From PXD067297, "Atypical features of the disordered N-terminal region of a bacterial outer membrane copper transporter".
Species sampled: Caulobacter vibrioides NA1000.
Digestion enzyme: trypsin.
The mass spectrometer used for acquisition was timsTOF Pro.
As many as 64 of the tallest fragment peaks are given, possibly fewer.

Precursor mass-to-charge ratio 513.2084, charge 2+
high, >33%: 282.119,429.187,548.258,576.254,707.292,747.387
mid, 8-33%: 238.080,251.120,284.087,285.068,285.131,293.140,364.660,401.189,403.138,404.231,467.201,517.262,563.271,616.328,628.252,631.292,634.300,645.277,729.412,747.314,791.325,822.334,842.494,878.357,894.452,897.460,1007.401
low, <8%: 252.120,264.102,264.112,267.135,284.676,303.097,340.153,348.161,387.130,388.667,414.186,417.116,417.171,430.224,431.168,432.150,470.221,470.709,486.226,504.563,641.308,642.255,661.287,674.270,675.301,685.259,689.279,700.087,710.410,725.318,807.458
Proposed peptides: {"SGHFFMNGE": "95%"}
Calculated mass: 1024.4073 Da
Precursor mass error: -4.9 ppm
Intensity explained: 41%
Taxon: Caulobacter vibrioides
Termini: one end was not made by the enzyme
Order taken from the database: S1-H3, N7-G8
Annotated peaks:
- b5, 576.254
- b4, 429.187
- b6, 707.292
- a5, 548.258
- b3, 282.119
- a4, 401.189
- b8, 878.357
- b6-H2O, 689.279
- y4-H2O, 432.150
- b8-NH3(2+), 431.168